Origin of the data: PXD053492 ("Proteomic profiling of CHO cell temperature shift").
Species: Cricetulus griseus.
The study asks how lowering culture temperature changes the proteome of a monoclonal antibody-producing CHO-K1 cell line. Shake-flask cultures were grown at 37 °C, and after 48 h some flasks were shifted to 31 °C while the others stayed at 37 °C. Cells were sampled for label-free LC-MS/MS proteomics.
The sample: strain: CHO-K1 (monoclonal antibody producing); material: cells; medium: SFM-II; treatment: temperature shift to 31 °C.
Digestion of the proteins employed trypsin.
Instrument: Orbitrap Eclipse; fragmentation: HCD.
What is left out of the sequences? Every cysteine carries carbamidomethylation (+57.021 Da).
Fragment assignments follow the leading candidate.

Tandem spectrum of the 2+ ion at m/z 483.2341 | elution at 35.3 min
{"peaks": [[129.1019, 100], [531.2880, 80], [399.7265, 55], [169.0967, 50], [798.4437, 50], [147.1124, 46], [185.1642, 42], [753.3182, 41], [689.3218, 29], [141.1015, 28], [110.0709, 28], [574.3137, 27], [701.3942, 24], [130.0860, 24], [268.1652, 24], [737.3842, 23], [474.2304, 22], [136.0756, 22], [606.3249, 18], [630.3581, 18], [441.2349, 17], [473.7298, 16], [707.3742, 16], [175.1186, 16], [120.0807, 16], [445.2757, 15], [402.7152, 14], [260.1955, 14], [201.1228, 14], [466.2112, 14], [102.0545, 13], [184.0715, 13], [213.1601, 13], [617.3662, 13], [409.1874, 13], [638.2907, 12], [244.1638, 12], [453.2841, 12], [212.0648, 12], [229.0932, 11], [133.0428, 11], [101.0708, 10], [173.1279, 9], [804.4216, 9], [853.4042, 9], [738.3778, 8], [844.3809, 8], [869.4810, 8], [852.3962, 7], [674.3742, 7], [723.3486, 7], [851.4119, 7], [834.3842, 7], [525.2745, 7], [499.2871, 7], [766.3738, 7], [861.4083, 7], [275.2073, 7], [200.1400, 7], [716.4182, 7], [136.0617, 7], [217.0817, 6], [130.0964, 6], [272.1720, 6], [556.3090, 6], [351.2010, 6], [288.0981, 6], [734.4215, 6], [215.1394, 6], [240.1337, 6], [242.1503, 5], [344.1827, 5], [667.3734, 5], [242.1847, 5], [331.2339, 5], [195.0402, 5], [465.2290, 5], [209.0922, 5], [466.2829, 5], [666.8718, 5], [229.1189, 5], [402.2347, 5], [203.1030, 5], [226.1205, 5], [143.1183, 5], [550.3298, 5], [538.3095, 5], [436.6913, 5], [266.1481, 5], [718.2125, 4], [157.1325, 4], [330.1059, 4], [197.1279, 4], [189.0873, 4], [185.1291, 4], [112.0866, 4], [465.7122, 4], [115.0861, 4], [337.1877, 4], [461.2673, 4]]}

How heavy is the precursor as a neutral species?
First m/z − 1.00728, then × 2: 964.454 Da.

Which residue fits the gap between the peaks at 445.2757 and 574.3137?
The interval measures 129.0380 and matches glutamate (E), residue mass 129.0426.

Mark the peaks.
102.05 -> Imm-E | 129.10 -> y1-H2O | 130.09 -> y1-NH3 | 136.08 -> Imm-Y | 147.11 -> y1 | 212.06 -> b2-NH3 | 229.09 -> b2 | 242.18 -> y2-H2O | 260.20 -> y2 | 331.23 -> y3 | 445.28 -> y4 | 474.23 -> precursor-H2O++ | 556.31 -> y5-H2O | 574.31 -> y5 | 737.38 -> y6 | 834.38 -> y7-NH3 | 851.41 -> y7

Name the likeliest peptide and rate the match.
NNYENALK
P(correct): 0.99
Another precursor seems to contribute: KNPLPPSVGVADKK, charge 3, m/z 483.95; its peaks: 275.21 -> y2 | 453.28 -> b4 | 461.27 -> y4 | 550.33 -> b5 | 734.42 -> b7